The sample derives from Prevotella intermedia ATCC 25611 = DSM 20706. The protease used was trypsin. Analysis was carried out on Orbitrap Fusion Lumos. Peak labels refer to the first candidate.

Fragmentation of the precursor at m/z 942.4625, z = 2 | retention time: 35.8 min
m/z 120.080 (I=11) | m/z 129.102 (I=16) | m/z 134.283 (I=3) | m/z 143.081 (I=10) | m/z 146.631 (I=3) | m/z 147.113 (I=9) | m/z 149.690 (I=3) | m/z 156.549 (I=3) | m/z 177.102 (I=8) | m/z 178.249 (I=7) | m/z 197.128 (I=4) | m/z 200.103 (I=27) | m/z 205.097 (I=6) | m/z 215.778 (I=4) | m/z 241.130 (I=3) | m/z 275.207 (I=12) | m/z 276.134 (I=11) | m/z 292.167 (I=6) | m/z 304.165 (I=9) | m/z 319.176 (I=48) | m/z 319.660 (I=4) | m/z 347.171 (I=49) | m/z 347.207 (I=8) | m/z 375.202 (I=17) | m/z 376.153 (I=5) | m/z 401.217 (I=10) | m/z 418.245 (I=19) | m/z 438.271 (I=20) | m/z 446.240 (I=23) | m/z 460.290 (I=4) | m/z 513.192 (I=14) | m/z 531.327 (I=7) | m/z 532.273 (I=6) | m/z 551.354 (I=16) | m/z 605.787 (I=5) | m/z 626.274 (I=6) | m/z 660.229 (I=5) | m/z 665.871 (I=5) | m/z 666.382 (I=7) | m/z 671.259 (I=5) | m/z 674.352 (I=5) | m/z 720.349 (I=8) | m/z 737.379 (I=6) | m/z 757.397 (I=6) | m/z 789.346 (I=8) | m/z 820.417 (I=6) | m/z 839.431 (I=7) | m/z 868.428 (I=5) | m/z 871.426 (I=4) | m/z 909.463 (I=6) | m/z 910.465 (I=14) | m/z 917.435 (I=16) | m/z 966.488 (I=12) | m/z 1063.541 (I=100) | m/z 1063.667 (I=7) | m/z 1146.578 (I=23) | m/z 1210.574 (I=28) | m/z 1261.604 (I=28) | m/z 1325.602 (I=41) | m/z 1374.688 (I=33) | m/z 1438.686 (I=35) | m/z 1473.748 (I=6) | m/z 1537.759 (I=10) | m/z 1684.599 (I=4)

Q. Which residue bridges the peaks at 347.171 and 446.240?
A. Gap of 99.069 observed, consistent with residue mass 99.068 for valine (V).

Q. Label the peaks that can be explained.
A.
- y1, 147.113
- y2, 275.207
- y3, 438.271
- y4, 551.354
- y5, 666.382
- y7, 909.463
- y8, 966.488
- y9, 1063.541
- y9++, 532.273
- y10, 1210.574
- y10++, 605.787
- y11, 1325.602
- y12, 1438.686
- y13, 1537.759
- y15++, 871.426
- b2, 143.081
- b3, 200.103
- b4, 347.171
- b5, 446.240
- b7, 674.352
- y1-H2O, 129.102
- y10-CH4SO, 1146.578
- y11-CH4SO, 1261.604
- y12-CH4SO, 1374.688
- y13-CH4SO, 1473.748
- y15-CH4SO++, 839.431
- a4, 319.176
- a5, 418.245
- p-CH4SO++, 910.465
- int. GF-CO, 177.102
- int. GF, 205.097
- int. AGF, 276.134
- int. YK, 292.167
- int. GFV, 304.165
- int. AGFV, 375.202
- int. LDM[Oxidation], 376.153
- int. PGNED, 513.192
- int. PGNEDI, 626.274
- immonium F, 120.080

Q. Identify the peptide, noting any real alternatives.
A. AAGFVLDM[Oxidation]PGNEDIYKK (prob. 0.99)

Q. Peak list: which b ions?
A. b2, b3, b4, b5 and b7.

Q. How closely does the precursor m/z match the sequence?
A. From the calculated m/z, 942.4640, an error of -1.6 ppm follows.